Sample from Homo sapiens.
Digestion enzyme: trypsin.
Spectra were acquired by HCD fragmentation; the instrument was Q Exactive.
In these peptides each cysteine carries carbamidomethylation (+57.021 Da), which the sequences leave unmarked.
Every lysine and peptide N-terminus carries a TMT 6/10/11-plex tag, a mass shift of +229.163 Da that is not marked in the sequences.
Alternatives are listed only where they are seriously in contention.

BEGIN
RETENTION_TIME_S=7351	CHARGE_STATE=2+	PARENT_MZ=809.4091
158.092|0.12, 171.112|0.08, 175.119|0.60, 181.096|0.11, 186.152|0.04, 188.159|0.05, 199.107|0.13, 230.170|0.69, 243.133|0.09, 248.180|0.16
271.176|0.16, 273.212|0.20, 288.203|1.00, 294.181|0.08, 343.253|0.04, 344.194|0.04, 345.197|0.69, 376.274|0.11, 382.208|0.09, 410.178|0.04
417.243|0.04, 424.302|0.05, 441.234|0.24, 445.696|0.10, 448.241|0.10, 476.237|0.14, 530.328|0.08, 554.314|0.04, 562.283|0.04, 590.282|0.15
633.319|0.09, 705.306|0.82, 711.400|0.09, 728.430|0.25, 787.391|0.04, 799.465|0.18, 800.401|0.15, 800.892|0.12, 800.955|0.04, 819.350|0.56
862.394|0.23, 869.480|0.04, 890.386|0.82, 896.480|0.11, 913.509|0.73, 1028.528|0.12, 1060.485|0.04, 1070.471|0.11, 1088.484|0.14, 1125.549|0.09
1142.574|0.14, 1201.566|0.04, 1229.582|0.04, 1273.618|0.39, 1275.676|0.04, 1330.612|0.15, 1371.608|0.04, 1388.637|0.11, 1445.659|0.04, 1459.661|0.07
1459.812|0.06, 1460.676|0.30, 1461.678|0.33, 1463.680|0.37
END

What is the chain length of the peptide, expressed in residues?
It has 12 residues.

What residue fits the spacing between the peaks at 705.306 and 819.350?
They sit 114.044 apart, and that matches asparagine (N) (residue mass 114.043).

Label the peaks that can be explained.
y1-NH3 158.092, internal PT-CO 171.112, y1 175.119, internal PT-H2O 181.096, internal PT 199.107, cleaved tag 230.170, internal IE 243.133, y2-NH3 271.176, y2 288.203, b1 345.197, y3 417.243, internal PTIE 441.234, a2 448.241, b2 476.237, y4 530.328, internal PTIEI 554.314, a3 562.283, b3 590.282, b4 705.306, y6-NH3 711.400, y6 728.430, y7 799.465, precursor-H2O 2+ 800.401, precursor-NH3 2+ 800.892, b5 819.350, a6 862.394, b6 890.386, y8-NH3 896.480, y8 913.509, y9 1028.528, a8 1060.485, b8-H2O 1070.471, b8 1088.484, y10-NH3 1125.549, y10 1142.574, b9 1201.566, y11 1273.618, b10 1330.612

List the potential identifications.
DMNDNAPTIEIR, high